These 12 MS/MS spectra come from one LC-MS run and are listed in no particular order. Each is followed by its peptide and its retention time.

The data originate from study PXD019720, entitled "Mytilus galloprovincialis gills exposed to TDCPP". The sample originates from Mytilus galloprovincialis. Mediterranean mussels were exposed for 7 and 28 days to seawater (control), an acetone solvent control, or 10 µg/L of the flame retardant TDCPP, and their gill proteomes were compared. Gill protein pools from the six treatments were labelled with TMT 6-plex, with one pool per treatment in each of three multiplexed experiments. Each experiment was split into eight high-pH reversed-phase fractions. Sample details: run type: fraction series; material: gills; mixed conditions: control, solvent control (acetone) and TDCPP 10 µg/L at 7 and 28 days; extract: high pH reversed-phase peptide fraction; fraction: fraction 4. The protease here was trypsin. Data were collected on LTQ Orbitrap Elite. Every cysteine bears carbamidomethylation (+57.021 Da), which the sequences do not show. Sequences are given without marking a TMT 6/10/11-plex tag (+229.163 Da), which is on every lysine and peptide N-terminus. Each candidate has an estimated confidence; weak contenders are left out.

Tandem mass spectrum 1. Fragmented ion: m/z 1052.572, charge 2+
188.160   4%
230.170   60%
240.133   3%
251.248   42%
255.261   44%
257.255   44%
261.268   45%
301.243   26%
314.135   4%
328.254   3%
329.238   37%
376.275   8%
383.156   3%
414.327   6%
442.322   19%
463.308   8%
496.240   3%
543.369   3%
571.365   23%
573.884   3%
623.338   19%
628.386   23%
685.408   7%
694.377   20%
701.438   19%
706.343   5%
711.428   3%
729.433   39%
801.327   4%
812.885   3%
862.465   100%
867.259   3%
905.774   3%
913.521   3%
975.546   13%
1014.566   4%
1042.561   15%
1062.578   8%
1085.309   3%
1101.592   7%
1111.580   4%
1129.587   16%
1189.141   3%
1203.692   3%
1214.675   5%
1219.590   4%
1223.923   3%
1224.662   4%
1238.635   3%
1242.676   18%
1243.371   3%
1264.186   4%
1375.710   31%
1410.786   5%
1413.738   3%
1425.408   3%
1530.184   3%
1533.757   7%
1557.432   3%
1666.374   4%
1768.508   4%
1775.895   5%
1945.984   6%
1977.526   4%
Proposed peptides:
#1 VIEGTPSESLPAACSK | 99%
Fragment ions: 376.275 (y1); 463.308 (y2); 623.338 (y3); 694.377 (y4); 862.465 (y6); 975.546 (y7); 1062.578 (y8); 1375.710 (y11); 1775.895 (y15); 329.238 (b1); 442.322 (b2); 571.365 (b3); 628.386 (b4); 729.433 (b5); 913.521 (b7); 1042.561 (b8); 1129.587 (b9); 1242.676 (b10); 711.428 (b5-H2O); 1111.580 (b9-H2O); 1224.662 (b10-H2O); 301.243 (a1); 414.327 (a2); 543.369 (a3); 701.438 (a5); 1014.566 (a8); 1101.592 (a9); 1214.675 (a10); 240.133 (internal PAA); 314.135 (internal PSE); 230.170 (cleaved tag)
Recorded at 116.7 min

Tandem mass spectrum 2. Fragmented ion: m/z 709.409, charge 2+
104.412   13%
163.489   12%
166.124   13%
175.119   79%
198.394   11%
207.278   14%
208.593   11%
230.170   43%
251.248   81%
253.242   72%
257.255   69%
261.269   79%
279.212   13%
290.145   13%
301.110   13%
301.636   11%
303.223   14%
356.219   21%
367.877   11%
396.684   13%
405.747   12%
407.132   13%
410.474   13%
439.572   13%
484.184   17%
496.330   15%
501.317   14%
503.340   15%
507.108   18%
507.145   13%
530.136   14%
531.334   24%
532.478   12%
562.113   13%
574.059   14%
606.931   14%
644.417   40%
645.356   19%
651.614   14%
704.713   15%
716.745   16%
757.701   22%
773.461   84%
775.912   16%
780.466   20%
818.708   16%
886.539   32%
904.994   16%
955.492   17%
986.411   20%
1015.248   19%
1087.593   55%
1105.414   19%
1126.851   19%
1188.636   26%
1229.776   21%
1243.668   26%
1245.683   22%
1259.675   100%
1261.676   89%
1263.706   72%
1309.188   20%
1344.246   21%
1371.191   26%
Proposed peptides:
#1 TSLLELIEDR | 99%
Fragment ions: 175.119 (y1); 290.145 (y2); 645.356 (y5); 1087.593 (y9); 531.334 (b3); 644.417 (b4); 773.461 (b5); 886.539 (b6); 303.223 (a1); 503.340 (a3); 356.219 (internal LLE); 230.170 (cleaved tag)
Recorded at 181.4 min

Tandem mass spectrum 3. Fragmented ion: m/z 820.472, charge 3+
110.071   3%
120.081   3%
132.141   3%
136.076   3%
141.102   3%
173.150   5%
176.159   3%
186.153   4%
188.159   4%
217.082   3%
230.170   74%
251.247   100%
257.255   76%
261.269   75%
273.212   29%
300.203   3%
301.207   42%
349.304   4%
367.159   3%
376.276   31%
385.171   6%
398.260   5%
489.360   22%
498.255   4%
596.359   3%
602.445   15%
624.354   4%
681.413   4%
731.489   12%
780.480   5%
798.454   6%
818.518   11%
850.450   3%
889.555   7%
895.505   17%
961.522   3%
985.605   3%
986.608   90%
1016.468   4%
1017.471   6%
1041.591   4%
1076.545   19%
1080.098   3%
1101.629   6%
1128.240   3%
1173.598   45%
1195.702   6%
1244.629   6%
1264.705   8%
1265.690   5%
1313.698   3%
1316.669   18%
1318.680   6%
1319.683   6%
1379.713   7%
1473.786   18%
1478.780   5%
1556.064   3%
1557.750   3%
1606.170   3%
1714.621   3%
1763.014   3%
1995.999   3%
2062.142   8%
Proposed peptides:
#1 APPEKVDYDPASEILK | 99%
Fragment ions: 376.276 (y1); 489.360 (y2); 602.445 (y3); 731.489 (y4); 818.518 (y5); 889.555 (y6); 986.608 (y7); 1101.629 (y8); 1264.705 (y9); 1379.713 (y10); 1478.780 (y11); 2062.142 (y14); 1080.098 (y15²⁺); 301.207 (b1); 398.260 (b2); 624.354 (b4); 1195.702 (b7); 1473.786 (b9); 273.212 (a1); 596.359 (a4); 385.171 (internal PASE); 498.255 (internal PASEI); 681.413 (internal PPEK); 780.480 (internal PPEKV); 798.454 (internal PEKVD); 895.505 (internal PPEKVD); 961.522 (internal PEKVDY); 136.076 (imm. Y); 230.170 (cleaved tag)
Recorded at 135.4 min

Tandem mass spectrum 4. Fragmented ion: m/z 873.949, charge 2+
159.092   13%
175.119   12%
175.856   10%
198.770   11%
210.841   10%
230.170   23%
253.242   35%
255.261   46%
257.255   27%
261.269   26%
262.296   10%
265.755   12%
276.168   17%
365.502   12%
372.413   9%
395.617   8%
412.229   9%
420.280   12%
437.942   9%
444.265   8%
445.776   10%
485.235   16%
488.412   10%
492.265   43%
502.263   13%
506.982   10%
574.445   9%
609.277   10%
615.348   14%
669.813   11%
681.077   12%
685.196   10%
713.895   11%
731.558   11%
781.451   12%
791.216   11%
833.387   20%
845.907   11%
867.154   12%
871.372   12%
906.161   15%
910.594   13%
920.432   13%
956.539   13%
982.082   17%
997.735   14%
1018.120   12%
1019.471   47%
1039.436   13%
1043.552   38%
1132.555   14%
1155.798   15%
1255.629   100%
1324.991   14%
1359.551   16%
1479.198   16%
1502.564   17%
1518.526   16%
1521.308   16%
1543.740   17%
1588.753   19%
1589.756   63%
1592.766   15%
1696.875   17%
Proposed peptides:
#1 FDPDEWLLPETR | 99%
Fragment ions: 175.119 (y1); 276.168 (y2); 502.263 (y4); 615.348 (y5); 1043.552 (y8); 1255.629 (y10); 492.265 (b2); 833.387 (b5); 1019.471 (b6); 1132.555 (b7); 485.235 (y4-NH3); 159.092 (imm. W); 230.170 (cleaved tag)
Recorded at 195.7 min

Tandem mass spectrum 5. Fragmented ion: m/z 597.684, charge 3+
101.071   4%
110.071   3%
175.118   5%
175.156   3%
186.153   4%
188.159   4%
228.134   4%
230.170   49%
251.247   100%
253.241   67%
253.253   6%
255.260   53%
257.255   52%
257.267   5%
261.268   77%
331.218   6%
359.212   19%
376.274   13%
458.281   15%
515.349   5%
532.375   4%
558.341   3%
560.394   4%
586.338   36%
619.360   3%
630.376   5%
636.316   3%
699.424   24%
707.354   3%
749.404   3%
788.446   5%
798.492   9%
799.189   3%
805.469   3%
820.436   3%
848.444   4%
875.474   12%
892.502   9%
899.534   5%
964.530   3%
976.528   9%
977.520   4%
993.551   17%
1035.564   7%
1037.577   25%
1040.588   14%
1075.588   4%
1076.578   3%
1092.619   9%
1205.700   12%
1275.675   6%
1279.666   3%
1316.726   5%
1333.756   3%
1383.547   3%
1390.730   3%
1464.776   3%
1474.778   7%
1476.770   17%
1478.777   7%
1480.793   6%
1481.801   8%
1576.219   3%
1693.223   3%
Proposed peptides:
#1 EVQLVTSGTDRK | 99%
Fragment ions: 376.274 (y1); 532.375 (y2); 805.469 (y5); 892.502 (y6); 993.551 (y7); 1092.619 (y8); 1205.700 (y9); 1333.756 (y10); 359.212 (b1); 458.281 (b2); 586.338 (b3); 699.424 (b4); 798.492 (b5); 899.534 (b6); 515.349 (y2-NH3); 630.376 (y3-NH3); 788.446 (y5-NH3); 875.474 (y6-NH3); 976.528 (y7-NH3); 1075.588 (y8-NH3); 1316.726 (y10-NH3); 331.218 (a1); 558.341 (a3); 101.071 (imm. Q); 230.170 (cleaved tag)
Recorded at 79.0 min

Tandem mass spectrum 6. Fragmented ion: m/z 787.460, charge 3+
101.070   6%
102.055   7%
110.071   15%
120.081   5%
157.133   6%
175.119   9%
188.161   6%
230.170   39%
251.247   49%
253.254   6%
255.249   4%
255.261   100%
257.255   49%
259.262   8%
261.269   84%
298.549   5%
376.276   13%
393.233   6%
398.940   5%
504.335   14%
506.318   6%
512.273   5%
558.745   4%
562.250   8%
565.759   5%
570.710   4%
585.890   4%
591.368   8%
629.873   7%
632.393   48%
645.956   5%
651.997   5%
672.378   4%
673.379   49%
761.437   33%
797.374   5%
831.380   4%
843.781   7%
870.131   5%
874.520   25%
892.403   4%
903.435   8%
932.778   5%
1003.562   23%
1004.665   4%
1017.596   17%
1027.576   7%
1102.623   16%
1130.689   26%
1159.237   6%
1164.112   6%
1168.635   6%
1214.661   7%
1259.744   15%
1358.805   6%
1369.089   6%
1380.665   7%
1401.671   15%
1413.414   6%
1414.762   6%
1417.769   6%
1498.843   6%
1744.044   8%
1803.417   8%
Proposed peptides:
#1 DKVSELQVELEGAQK | 99%
Fragment ions: 376.276 (y1); 504.335 (y2); 632.393 (y4); 761.437 (y5); 874.520 (y6); 1003.562 (y7); 1102.623 (y8); 1017.596 (b5); 1130.689 (b6); 629.873 (b7²⁺); 101.070 (imm. Q); 102.055 (imm. E); 230.170 (cleaved tag)
Recorded at 136.1 min

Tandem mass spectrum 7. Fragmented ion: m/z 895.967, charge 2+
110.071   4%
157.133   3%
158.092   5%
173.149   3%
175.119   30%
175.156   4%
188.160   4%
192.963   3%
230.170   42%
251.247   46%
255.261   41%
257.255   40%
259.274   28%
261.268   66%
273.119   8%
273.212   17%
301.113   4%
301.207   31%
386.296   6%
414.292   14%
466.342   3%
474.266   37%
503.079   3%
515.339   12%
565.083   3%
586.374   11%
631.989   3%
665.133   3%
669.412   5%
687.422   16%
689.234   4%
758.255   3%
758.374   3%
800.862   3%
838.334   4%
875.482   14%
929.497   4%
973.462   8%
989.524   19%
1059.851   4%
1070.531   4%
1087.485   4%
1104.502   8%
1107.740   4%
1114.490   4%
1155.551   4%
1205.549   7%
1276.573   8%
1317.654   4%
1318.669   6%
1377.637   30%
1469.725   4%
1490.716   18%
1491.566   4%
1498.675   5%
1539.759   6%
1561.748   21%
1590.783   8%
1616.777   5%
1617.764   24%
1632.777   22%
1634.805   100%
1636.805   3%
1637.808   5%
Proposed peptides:
#1 ALTATMGNVNDAIDR | 99%
Fragment ions: 175.119 (y1); 474.266 (y4); 973.462 (y9); 1104.502 (y10); 1205.549 (y11); 1276.573 (y12); 1377.637 (y13); 1490.716 (y14); 301.207 (b1); 414.292 (b2); 515.339 (b3); 586.374 (b4); 687.422 (b5); 875.482 (b7); 989.524 (b8); 1317.654 (b11); 158.092 (y1-NH3); 273.119 (y2-NH3); 1087.485 (y10-NH3); 669.412 (b5-H2O); 273.212 (a1); 386.296 (a2); 301.113 (internal NDA); 230.170 (cleaved tag)
Recorded at 123.2 min

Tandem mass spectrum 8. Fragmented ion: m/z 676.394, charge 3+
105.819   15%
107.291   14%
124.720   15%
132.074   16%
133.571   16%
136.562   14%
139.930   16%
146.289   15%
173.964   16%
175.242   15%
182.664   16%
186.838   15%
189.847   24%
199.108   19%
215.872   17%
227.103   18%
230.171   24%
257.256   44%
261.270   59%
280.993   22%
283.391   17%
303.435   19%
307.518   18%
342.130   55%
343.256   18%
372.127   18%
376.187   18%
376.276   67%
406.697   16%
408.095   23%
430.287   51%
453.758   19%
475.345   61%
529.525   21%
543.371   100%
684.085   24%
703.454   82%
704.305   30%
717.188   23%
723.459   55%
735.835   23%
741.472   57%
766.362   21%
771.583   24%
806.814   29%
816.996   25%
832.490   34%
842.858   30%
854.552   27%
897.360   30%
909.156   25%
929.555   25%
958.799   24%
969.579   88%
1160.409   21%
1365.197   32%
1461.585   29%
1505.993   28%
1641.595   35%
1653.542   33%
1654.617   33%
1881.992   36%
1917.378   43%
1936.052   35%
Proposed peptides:
#1 LSLPTLDEPEDLVK | 99%
Fragment ions: 376.276 (y1); 475.345 (y2); 703.454 (y4); 832.490 (y5); 929.555 (y6); 343.256 (b1); 430.287 (b2); 543.371 (b3); 741.472 (b5); 854.552 (b6); 969.579 (b7); 723.459 (b5-H2O); 342.130 (internal DEP); 230.171 (cleaved tag)
Recorded at 183.8 min

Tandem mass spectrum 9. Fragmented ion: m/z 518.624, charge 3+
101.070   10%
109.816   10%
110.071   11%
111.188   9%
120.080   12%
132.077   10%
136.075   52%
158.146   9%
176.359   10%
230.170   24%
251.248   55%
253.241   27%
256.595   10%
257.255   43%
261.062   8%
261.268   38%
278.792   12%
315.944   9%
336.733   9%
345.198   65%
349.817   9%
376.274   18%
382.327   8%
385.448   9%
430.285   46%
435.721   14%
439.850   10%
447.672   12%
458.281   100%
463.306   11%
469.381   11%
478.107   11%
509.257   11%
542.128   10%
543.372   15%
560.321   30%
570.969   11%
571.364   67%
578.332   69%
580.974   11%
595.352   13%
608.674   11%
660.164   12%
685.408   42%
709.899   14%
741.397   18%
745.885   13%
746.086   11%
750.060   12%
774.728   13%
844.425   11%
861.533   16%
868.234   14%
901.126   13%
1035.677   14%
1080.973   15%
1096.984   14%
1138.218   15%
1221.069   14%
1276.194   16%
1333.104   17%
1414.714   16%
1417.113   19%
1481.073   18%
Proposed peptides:
#1 DLINQYDSK | 99%
Fragment ions: 376.274 (y1); 463.306 (y2); 578.332 (y3); 741.397 (y4); 345.198 (b1); 458.281 (b2); 571.364 (b3); 685.408 (b4); 560.321 (y3-H2O); 430.285 (a2); 543.372 (a3); 101.070 (imm. Q); 136.075 (imm. Y); 230.170 (cleaved tag)
Recorded at 111.4 min

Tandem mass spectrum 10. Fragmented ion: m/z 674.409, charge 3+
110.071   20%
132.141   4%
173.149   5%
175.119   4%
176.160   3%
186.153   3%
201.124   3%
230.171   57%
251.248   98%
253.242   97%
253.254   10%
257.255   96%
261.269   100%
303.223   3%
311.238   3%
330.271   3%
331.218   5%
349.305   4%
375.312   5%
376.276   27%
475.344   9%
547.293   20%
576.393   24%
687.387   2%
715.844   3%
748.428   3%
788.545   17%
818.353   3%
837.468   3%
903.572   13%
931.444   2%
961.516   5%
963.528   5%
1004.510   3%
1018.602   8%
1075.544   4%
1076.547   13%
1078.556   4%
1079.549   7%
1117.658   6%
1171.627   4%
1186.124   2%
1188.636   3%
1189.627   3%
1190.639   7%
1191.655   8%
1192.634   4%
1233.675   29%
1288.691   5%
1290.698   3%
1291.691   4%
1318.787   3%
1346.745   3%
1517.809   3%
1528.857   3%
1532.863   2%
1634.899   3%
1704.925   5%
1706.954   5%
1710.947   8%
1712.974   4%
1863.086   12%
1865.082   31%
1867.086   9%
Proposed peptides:
#1 TTDKVDDIVTVK | 99%
Fragment ions: 376.276 (y1); 475.344 (y2); 576.393 (y3); 788.545 (y5); 903.572 (y6); 1018.602 (y7); 1117.658 (y8); 331.218 (b1); 547.293 (b3); 1233.675 (b7); 1528.857 (b10-H2O); 303.223 (a1); 230.171 (cleaved tag)
Recorded at 112.1 min

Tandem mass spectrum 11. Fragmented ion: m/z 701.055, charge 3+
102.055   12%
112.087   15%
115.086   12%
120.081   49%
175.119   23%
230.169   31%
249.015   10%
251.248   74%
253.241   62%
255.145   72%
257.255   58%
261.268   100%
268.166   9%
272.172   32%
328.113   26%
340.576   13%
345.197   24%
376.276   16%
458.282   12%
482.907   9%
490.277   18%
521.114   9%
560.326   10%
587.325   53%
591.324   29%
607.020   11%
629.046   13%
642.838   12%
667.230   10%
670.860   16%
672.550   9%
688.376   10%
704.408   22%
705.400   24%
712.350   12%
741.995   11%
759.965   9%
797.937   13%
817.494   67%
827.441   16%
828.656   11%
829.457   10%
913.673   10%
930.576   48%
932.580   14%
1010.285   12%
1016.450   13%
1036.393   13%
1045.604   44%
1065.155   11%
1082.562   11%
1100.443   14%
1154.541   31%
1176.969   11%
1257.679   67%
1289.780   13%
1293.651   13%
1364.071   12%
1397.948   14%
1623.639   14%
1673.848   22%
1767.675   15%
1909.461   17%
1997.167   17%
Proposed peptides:
#1 DLETRPDDIILTAFPR | 99%
Fragment ions: 175.119 (y1); 272.172 (y2); 490.277 (y4); 591.324 (y5); 704.408 (y6); 817.494 (y7); 930.576 (y8); 1045.604 (y9); 1257.679 (y11); 345.197 (b1); 458.282 (b2); 587.325 (b3); 688.376 (b4); 642.838 (b9²⁺); 255.145 (y2-NH3); 827.441 (b5-NH3); 797.937 (b12-NH3²⁺); 328.113 (internal PDD); 102.055 (imm. E); 112.087 (imm. R-NH3); 120.081 (imm. F); 230.169 (cleaved tag)
Recorded at 163.5 min

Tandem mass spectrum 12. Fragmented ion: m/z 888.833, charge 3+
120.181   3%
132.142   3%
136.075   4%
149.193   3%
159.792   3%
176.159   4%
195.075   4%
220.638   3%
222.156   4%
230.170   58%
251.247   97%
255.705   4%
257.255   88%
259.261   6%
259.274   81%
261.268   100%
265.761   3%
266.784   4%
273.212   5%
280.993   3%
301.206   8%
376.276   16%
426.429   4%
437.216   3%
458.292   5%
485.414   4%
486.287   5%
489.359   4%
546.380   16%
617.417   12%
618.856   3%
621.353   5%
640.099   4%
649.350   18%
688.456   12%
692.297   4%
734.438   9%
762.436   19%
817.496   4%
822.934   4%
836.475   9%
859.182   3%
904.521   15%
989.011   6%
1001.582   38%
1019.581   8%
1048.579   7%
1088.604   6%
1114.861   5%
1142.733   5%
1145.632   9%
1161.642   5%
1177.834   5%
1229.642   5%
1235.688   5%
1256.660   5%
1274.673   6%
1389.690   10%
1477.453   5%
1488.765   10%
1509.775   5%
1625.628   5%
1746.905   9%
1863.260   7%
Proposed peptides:
#1 AGQYIGKVDEGSPSEAAGLK | 99%
Fragment ions: 376.276 (y1); 489.359 (y2); 546.380 (y3); 617.417 (y4); 688.456 (y5); 817.496 (y6); 904.521 (y7); 1001.582 (y8); 1088.604 (y9); 1145.632 (y10); 1274.673 (y11); 1389.690 (y12); 1488.765 (y13); 301.206 (b1); 486.287 (b3); 649.350 (b4); 762.436 (b5); 989.011 (b15²⁺); 1256.660 (y11-H2O); 273.212 (a1); 458.292 (a3); 621.353 (a4); 734.438 (a5); 136.075 (imm. Y); 230.170 (cleaved tag)
Recorded at 117.5 min